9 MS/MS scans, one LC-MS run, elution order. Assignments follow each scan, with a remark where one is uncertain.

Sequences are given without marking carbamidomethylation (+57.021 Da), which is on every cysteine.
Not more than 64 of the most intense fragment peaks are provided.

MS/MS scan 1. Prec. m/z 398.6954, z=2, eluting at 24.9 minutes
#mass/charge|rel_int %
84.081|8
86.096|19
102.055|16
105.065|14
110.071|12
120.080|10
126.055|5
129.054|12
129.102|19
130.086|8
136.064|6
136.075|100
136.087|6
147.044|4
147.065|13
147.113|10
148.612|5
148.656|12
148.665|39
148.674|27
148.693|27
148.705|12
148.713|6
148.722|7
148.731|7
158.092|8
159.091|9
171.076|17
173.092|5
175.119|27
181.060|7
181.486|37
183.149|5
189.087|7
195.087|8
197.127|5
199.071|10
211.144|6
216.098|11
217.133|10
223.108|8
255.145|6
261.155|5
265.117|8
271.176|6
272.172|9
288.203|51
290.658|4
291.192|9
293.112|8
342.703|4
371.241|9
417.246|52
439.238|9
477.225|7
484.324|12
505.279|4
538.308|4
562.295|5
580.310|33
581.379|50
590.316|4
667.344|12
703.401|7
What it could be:
  EYSVGNK	60%
  other	40%
Labelled peaks: [(84.081, "immonium K-NH3"), (102.055, "a1"), (129.102, "y1-H2O"), (130.086, "y1-NH3"), (136.075, "immonium Y"), (147.113, "y1"), (261.155, "y2"), (265.117, "a2"), (293.112, "b2"), (417.246, "y4"), (667.344, "y6")]

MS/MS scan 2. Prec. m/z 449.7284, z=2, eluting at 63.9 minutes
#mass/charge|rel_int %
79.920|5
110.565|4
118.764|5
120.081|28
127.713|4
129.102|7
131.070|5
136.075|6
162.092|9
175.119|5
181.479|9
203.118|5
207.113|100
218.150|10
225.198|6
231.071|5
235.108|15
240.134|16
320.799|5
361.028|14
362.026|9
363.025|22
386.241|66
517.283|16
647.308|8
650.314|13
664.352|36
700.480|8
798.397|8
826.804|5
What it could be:
  SFFMPAAK	98%
Modifications: none
Chemical formula: C43H63N9O10S
Share of listed intensity explained: 65%
Labelled peaks: [(120.081, "immonium F"), (129.102, "y1-H2O"), (207.113, "a2"), (218.150, "y2"), (235.108, "b2"), (240.134, "int. PAA"), (386.241, "y4"), (517.283, "y5"), (664.352, "y6")]

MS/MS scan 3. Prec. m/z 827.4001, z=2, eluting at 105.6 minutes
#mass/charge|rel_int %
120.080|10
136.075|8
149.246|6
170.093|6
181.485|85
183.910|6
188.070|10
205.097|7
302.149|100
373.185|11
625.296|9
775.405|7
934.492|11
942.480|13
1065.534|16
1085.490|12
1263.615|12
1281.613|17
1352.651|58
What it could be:
  SEASLHPVLMSEAPW	90%
Modifications: none
Chemical formula: C74H112N18O23S
Share of listed intensity explained: 59%
Labelled peaks: [(205.097, "y1"), (302.149, "y2"), (373.185, "y3"), (625.296, "b6"), (934.492, "b9"), (1065.534, "b10"), (1263.615, "b12-H2O"), (1281.613, "b12"), (1352.651, "b13")]

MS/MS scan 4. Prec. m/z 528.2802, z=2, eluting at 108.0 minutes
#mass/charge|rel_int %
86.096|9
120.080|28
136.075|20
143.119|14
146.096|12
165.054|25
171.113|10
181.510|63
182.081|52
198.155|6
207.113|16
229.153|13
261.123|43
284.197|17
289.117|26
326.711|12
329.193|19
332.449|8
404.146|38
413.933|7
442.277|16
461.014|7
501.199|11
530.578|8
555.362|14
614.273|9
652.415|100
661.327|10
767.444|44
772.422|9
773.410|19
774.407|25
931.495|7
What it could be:
  [Delta:H(2)C(2)]-FDDPLLGPR	90%
Modifications: an acetaldehyde adduct on the N-terminus
Share of listed intensity explained: 58%
Labelled peaks: [(86.096, "immonium L/I"), (120.080, "immonium F"), (143.119, "int. LG-CO"), (146.096, "a1"), (171.113, "int. LG"), (261.123, "a2"), (284.197, "int. LLG"), (289.117, "b2"), (326.711, "y6++"), (329.193, "y3"), (404.146, "b3"), (442.277, "y4"), (501.199, "b4"), (555.362, "y5"), (652.415, "y6"), (767.444, "y7")]

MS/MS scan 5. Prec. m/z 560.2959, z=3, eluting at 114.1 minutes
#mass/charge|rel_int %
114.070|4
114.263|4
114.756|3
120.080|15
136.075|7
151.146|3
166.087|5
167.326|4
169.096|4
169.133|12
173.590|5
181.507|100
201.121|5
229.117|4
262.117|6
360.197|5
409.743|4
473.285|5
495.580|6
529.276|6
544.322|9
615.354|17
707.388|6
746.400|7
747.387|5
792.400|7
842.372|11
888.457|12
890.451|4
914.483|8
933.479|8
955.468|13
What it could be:
  LGIGGFGYPAMAAINAR	90%
Modifications: none
Chemical formula: C76H119N21O20S
Share of listed intensity explained: 29%
Labelled peaks: [(120.080, "immonium F"), (136.075, "immonium Y"), (262.117, "int. GGF"), (360.197, "y3"), (473.285, "y4"), (544.322, "y5"), (615.354, "y6"), (746.400, "y7"), (747.387, "b8-H2O"), (914.483, "y9"), (933.479, "b10")]

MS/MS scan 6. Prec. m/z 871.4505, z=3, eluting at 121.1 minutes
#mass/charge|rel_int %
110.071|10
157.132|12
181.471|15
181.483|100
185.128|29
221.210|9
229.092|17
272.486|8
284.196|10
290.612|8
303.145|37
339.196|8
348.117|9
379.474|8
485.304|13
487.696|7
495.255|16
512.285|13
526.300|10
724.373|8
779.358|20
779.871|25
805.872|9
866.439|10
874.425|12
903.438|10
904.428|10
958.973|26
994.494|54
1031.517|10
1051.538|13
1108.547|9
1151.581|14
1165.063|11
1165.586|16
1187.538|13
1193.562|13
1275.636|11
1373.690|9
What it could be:
  LAVNNIAGIEEVNMIKDDGTVIHF	90%
Modifications: none
Chemical formula: C115H186N30O37S
Share of listed intensity explained: 37%
Labelled peaks: [(110.071, "immonium H"), (157.132, "a2"), (185.128, "b2"), (284.196, "b3"), (303.145, "y2"), (495.255, "b5-NH3"), (512.285, "b5"), (958.973, "y17++"), (994.494, "y18++"), (1031.517, "y9"), (1165.063, "y21++"), (1275.636, "y11")]

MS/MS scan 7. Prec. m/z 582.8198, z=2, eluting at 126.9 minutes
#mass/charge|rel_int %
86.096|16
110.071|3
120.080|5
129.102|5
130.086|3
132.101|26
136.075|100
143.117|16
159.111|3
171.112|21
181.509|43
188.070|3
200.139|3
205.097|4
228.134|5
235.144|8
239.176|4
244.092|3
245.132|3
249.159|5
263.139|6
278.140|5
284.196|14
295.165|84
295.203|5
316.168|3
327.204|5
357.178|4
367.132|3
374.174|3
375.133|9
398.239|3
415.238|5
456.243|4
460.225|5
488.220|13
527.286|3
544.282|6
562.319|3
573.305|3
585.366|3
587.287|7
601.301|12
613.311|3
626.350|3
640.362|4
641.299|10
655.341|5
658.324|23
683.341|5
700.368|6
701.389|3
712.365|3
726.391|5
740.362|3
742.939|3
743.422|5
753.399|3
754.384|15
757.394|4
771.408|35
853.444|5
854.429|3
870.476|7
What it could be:
  AVLMENIVYL	99%
Modifications: none
Chemical formula: C54H89N11O15S
Share of listed intensity explained: 71%
Labelled peaks: [(86.096, "immonium L/I"), (132.101, "y1"), (136.075, "immonium Y"), (143.117, "a2"), (171.112, "b2"), (200.139, "int. NI-CO"), (228.134, "int. NI"), (235.144, "int. VY-CO"), (244.092, "int. EN"), (245.132, "int. LM"), (263.139, "int. VY"), (284.196, "b3"), (295.165, "y2"), (327.204, "int. NIV"), (357.178, "int. ENI"), (374.174, "int. LME"), (375.133, "int. MEN"), (415.238, "b4"), (456.243, "int. ENIV"), (488.220, "int. LMEN"), (544.282, "b5"), (641.299, "b6-NH3"), (658.324, "b6"), (753.399, "b7-H2O"), (754.384, "b7-NH3"), (771.408, "b7"), (853.444, "b8-NH3"), (870.476, "b8")]

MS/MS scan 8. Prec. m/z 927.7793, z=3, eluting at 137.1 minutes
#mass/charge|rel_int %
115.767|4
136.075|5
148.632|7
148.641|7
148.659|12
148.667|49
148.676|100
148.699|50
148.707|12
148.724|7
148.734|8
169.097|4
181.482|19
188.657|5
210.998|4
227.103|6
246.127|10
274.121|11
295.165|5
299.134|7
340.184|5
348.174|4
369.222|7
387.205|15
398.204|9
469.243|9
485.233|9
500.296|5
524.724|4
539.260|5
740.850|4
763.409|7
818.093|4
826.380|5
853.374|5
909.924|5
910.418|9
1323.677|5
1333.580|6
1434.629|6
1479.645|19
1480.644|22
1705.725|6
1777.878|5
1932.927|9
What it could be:
  CLLLASFDHCDFPELLSPSNVAIY	90%
Modifications: only the fixed ones
Chemical formula: C126H189N29O38S2
Share of listed intensity explained: 24%
Labelled peaks: [(136.075, "immonium Y"), (246.127, "a2"), (274.121, "b2"), (295.165, "y2"), (387.205, "b3"), (500.296, "b4"), (763.409, "y7"), (853.374, "b14++"), (909.924, "b15++"), (910.418, "b15++ isotope"), (1479.645, "b12"), (1480.644, "b12 isotope"), (1705.725, "b14")]

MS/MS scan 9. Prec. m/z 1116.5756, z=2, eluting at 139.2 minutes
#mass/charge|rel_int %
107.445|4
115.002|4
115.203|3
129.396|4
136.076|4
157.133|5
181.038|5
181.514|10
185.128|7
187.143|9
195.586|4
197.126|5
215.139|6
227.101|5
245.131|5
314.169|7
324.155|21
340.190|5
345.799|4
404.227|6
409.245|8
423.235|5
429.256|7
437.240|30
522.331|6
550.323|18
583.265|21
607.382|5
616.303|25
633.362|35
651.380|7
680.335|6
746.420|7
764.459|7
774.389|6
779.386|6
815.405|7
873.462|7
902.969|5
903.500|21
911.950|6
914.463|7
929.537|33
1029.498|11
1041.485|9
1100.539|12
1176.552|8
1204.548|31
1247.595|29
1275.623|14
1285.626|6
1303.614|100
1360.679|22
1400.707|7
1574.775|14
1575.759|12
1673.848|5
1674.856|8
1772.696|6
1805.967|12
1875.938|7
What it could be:
  VSVHCPVFDYVPPELITLF	90%
Modifications: only the fixed ones
Chemical formula: C107H158N22O28S
Share of listed intensity explained: 42%
Labelled peaks: [(136.076, "immonium Y"), (324.155, "int. PPE"), (423.235, "b4"), (437.240, "int. PPEL"), (550.323, "int. PPELI"), (583.265, "b5"), (779.386, "b7"), (929.537, "y8"), (1041.485, "b9"), (1176.552, "a10"), (1204.548, "b10"), (1275.623, "a11"), (1303.614, "b11")]

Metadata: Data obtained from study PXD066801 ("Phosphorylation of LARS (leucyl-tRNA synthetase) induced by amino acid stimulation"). Sample species: Homo sapiens. Recorded for this sample: strain: HEK293T; material: cells; genotype: overexpression of FLAG-tagged LARS; extract: anti-FLAG affinity purification, in-gel digest of LARS band. Peptides were generated by digestion with trypsin. Recorded on Orbitrap Eclipse.